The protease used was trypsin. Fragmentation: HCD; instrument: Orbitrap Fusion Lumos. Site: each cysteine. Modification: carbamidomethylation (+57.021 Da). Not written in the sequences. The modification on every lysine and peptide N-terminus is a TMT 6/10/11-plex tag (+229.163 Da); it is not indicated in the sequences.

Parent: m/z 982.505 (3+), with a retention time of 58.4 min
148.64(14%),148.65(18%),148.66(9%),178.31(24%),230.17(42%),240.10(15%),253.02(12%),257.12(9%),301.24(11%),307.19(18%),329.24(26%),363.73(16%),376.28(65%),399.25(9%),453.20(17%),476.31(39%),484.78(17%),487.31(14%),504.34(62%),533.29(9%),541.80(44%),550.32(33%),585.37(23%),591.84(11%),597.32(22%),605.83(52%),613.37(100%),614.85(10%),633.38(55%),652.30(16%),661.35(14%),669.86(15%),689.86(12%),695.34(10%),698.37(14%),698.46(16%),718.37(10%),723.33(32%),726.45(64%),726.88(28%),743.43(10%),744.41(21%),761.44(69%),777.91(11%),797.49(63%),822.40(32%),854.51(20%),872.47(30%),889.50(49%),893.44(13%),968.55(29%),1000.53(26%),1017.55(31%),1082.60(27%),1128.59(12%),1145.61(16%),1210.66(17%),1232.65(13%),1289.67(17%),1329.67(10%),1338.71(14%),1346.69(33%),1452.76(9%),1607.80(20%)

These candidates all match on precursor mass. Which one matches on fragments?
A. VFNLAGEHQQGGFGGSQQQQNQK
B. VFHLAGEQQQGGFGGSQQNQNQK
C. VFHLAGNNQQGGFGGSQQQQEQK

Answer: C
For the b and y ions, the match counts are 4 for A, 11 for B and 31 for C.

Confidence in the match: very strong
Labelled peaks:
* 230.17 = whole tag
* 257.12 = QQ internal
* 301.24 = a1
* 307.19 = b3^2+
* 329.24 = b1
* 363.73 = b4^2+
* 376.28 = y1
* 399.25 = b5^2+
* 476.31 = b2
* 484.78 = b7^2+
* 487.31 = y2-17
* 504.34 = y2
* 533.29 = b8-17^2+
* 541.80 = b8^2+
* 585.37 = a3
* 597.32 = b9-17^2+
* 605.83 = b9^2+
* 613.37 = b3
* 633.38 = y3
* 661.35 = b10-17^2+
* 669.86 = b10^2+
* 689.86 = b11-17^2+
* 698.37 = b11^2+
* 698.46 = a4
* 718.37 = b12-17^2+
* 726.45 = b4
* 726.88 = b12^2+
* 743.43 = y4-18
* 744.41 = y4-17
* 761.44 = y4
* 797.49 = b5
* 854.51 = b6
* 872.47 = y5-17
* 889.50 = y5
* 968.55 = b7
* 1000.53 = y6-17
* 1017.55 = y6
* 1082.60 = b8
* 1128.59 = y7-17
* 1145.61 = y7
* 1210.66 = b9
* 1232.65 = y8
* 1289.67 = y9
* 1329.67 = y10-17
* 1338.71 = b10
* 1346.69 = y10
* 1452.76 = b12
* 1607.80 = y13